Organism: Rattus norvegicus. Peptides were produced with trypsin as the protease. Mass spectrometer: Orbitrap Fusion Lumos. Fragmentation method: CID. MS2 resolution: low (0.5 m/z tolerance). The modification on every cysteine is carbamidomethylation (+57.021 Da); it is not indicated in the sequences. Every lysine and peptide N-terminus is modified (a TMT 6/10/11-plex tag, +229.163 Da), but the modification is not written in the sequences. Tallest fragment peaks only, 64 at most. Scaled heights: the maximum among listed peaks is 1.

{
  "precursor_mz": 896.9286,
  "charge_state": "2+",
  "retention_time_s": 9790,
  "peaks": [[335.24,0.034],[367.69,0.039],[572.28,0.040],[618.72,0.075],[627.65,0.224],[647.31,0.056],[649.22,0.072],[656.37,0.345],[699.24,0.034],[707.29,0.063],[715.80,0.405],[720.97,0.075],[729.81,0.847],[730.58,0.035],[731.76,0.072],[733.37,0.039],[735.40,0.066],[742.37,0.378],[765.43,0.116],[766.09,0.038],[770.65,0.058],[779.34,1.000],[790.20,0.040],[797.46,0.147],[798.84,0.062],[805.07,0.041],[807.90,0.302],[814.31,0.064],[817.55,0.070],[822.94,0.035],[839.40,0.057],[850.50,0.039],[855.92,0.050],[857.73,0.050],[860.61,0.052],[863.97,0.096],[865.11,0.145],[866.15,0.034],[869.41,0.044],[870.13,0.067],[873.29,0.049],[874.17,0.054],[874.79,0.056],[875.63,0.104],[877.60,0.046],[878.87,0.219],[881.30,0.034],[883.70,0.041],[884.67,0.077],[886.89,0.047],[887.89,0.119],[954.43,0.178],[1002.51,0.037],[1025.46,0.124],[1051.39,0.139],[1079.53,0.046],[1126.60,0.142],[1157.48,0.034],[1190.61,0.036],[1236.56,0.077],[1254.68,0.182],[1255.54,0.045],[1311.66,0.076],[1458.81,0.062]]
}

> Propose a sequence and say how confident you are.
FLHDPDATQGFVGC [0.99]

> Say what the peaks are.
- y3, 335.24
- y6-H2O, 649.22
- b10++, 656.37
- b11++, 729.81
- b4, 742.37
- b12++, 779.34
- b13++, 807.90
- p-H2O++, 887.89
- y9 or b6, 954.43
- b7, 1025.46
- y10, 1051.39
- b8, 1126.60
- b9-H2O, 1236.56
- b9, 1254.68
- b9 13C, 1255.54
- b10, 1311.66
- b11, 1458.81

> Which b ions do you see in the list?
b4, b7, b8, b9, b10, b11, b12 and b13.